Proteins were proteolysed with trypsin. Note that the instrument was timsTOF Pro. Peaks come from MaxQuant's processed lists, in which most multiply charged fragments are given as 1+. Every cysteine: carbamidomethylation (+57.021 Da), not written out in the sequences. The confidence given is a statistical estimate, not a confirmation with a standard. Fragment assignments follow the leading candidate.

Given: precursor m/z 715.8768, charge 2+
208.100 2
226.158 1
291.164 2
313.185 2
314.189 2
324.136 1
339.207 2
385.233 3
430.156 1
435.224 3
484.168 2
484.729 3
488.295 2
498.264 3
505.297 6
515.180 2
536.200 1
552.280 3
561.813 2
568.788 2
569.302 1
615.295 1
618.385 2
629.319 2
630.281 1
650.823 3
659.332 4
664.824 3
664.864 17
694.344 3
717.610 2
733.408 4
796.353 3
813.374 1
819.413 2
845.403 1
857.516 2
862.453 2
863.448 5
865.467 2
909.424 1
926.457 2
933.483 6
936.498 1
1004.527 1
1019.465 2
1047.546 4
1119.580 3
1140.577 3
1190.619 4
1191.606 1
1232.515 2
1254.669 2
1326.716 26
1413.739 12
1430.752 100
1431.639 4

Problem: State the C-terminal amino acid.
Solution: Lysine, K.

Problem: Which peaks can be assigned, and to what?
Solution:
| m/z | ion |
|---|---|
| 291.164 | y3 |
| 505.297 | y4 |
| 618.385 | y5 |
| 733.408 | y6 |
| 862.453 | y7 |
| 933.483 | y8 |
| 1047.546 | y9 |
| 659.332 | y12++ |
| 313.185 | b3 |
| 498.264 | b5 |
| 569.302 | b6 |
| 813.374 | b8 |
| 926.457 | b9 |
| 1140.577 | b10 |
| 650.823 | y12-NH3++ |
| 552.280 | b6-NH3 |
| 796.353 | b8-NH3 |
| 909.424 | b9-NH3 |
| 1430.752 | prec |

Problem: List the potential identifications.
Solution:
- LQAANAEDIK(hib)SGK - 0.90

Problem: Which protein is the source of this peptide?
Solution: Nucleobindin-1 (Nucb1, Q02819), residues 71 to 83.

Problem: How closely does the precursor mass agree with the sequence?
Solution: Expected m/z 715.8779; deviation -1.6 ppm.

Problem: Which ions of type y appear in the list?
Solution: y3, y4, y5, y6, y7, y8, y9 and y12.